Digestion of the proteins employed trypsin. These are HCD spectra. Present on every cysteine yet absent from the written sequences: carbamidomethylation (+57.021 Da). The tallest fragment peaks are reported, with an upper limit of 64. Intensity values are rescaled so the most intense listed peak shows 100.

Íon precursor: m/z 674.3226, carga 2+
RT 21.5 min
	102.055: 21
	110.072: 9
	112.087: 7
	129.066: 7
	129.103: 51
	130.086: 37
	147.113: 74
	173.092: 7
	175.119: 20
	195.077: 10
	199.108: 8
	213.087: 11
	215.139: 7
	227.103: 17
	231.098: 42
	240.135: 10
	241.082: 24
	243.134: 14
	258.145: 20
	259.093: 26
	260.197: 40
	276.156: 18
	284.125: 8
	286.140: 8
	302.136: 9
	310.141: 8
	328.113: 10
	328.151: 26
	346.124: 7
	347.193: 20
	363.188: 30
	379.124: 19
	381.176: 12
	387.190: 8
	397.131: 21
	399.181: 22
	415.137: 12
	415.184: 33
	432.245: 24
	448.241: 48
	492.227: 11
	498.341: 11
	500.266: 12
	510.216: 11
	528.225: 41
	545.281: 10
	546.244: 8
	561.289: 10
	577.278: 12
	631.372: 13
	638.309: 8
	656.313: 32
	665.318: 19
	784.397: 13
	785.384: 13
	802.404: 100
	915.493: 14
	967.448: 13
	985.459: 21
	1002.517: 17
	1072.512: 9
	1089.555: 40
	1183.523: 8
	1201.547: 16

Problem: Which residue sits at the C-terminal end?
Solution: Residue: lysine (K).

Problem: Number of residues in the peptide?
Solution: 12 residues.

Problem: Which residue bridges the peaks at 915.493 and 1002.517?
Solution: The interval measures 87.024 and matches serine (S), residue mass 87.032.

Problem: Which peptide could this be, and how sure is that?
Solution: EESSIPRADSEK, probability 0.99

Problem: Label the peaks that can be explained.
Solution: a1 at 102.055 | imm(R-NH3) at 112.087 | y1-H2O at 129.103 | y1-NH3 at 130.086 | y1 at 147.113 | a2 at 231.098 | b2-H2O at 241.082 | y2-H2O at 258.145 | b2 at 259.093 | y2 at 276.156 | b3-H2O at 328.113 | b3 at 346.124 | y3 at 363.188 | b5-H2O at 528.225 | y10++ at 545.281 | b5 at 546.244 | p-H2O++ at 665.318 | y7-H2O at 784.397 | y7-NH3 at 785.384 | y7 at 802.404 | y8 at 915.493 | b9-H2O at 967.448 | b9 at 985.459 | y9 at 1002.517 | y10 at 1089.555 | b11-H2O at 1183.523 | b11 at 1201.547

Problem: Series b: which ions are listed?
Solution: b2, b3, b5, b9 and b11.